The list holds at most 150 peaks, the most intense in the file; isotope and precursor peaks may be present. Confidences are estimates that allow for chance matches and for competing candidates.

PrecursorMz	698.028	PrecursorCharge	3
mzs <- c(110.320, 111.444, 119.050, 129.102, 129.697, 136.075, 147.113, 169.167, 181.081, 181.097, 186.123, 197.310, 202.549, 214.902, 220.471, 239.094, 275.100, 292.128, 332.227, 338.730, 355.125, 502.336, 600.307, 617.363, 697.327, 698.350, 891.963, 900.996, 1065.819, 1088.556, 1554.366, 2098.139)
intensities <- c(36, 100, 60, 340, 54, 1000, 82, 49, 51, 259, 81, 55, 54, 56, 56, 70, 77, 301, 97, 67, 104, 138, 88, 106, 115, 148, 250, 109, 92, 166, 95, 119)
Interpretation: YQQDQLVKEDNIDAVGKK as its M+1 isotope
Probability: 90%
Elemental formula: C90H147N25O32
Theoretical neutral mass: 2090.0644 Da
Taxon: Homo sapiens
Observed mass: 2091.062 Da (M+1 peak)
Order taken from the database: Y1-Q2, Q3-K8, E9-I12, A14-V15, G16-K17
What each peak is: 129.102 -> y1-H2O, 136.075 -> imm(Y), 147.113 -> y1, 186.123 -> int. GK, 275.100 -> b2-NH3, 292.128 -> b2, 332.227 -> y3, 502.336 -> y5, 600.307 -> y11-NH3++, 617.363 -> y6, 891.963 -> y16-NH3++, 1088.556 -> y10

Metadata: Species of origin: Homo sapiens. Enzymatic digestion was performed using trypsin. Fragmentation = HCD.